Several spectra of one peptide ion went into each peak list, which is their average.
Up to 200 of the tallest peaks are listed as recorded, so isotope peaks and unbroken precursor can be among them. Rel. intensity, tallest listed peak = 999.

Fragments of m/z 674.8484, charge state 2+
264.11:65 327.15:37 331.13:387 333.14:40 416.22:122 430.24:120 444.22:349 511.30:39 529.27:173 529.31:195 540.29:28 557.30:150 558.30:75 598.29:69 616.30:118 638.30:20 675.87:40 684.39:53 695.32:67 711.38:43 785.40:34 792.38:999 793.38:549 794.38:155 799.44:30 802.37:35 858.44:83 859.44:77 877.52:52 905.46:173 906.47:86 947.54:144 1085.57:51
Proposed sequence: SGWLLPGFGVASSA
Probability correct: 99%
Not ruled out: none in contention
Formula: C63H93N15O18 | Monoisotopic mass: 1347.6823 Da | Explained intensity: 82% | Cleavages seen: 7 of 13 | Stretches of unproven order: S1-W3, G9-A11, S12-A14
Fragment annotation: y3 (264.11) | y7 (638.30) | y8 (695.32) | y9 (792.38) | y10 (905.46) | b3 (331.13) | b4 (444.22) | b5 (557.30) | b7 (711.38) | b8 (858.44) | b11 (1085.57) | a4 (416.22) | a5 (529.31) | internal PGFGVA (529.27) | b5 iso1 (558.30) | y9 iso1 (793.38) | y9 iso2 (794.38) | b8 iso1 (859.44) | y10 iso1 (906.47)

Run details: Sample: Zea mays. These are CID spectra.